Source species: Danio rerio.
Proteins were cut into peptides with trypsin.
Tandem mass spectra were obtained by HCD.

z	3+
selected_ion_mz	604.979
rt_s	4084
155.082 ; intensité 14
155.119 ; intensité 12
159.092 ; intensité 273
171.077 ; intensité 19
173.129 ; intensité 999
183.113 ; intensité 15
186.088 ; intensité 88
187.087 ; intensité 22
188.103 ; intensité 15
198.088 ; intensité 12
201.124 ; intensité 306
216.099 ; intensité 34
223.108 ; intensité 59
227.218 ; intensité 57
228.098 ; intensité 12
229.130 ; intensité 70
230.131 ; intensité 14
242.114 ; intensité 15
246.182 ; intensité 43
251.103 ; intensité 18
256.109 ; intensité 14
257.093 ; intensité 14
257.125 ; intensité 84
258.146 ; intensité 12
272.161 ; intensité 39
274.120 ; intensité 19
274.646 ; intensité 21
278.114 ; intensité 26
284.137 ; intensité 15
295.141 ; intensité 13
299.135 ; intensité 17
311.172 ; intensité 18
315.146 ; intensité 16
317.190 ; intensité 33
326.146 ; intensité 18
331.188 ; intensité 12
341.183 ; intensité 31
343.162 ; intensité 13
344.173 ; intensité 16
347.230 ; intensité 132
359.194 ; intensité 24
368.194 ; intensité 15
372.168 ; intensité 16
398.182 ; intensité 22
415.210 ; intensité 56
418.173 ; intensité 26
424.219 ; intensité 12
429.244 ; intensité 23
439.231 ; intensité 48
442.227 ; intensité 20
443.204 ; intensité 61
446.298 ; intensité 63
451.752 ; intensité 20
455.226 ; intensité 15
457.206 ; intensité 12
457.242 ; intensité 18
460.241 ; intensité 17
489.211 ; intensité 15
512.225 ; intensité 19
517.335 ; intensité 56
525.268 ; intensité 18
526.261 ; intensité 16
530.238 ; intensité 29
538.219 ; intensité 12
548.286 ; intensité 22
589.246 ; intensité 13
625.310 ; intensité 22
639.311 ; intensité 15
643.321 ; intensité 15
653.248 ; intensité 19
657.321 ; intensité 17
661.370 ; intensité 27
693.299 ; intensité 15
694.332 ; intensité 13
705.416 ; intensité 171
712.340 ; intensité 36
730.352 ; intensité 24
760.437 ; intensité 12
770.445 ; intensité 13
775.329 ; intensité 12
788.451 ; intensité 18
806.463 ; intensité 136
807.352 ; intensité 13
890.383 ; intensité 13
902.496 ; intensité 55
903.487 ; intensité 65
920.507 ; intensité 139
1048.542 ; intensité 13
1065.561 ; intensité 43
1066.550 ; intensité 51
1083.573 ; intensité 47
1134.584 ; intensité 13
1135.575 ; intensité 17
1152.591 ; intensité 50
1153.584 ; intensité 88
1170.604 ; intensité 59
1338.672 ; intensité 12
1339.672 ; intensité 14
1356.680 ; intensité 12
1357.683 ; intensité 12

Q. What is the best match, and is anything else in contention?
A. TVAGGAWSYNTTSAVTVK [near certain]

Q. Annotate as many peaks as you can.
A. [(159.092, "imm. W"), (173.129, "a2+"), (183.113, "b2-H2O+"), (186.088, "int AGG"), (188.103, "int NT-CO"), (198.088, "int NT-H2O"), (201.124, "b2+"), (216.099, "int NT"), (223.108, "int SY-CO"), (246.182, "y2+"), (251.103, "int SY"), (256.109, "int WS-H2O"), (257.125, "int AGGA"), (258.146, "int SAV"), (272.161, "b3+"), (274.120, "int WS"), (278.114, "int YN"), (311.172, "b4-H2O+"), (315.146, "int GAW"), (347.230, "y3+"), (359.194, "int TSAV"), (368.194, "b5-H2O+"), (372.168, "int GGAW"), (429.244, "a6+"), (439.231, "b6-H2O+"), (446.298, "y4+"), (451.752, "y9-H2O++"), (457.242, "b6+"), (517.335, "y5+"), (625.310, "b7-H2O+"), (643.321, "b7+"), (705.416, "y7+"), (712.340, "b8-H2O+"), (730.352, "b8+"), (788.451, "y8-H2O+"), (806.463, "y8+"), (902.496, "y9-H2O+"), (903.487, "y9-NH3+"), (920.507, "y9+"), (1065.561, "y10-H2O+"), (1066.550, "y10-NH3+"), (1083.573, "y10+"), (1152.591, "y11-H2O+"), (1153.584, "y11-NH3+"), (1170.604, "y11+"), (1338.672, "y12-H2O+"), (1339.672, "y12-H2O+ isotope"), (1356.680, "y12+"), (1357.683, "y12+ isotope")]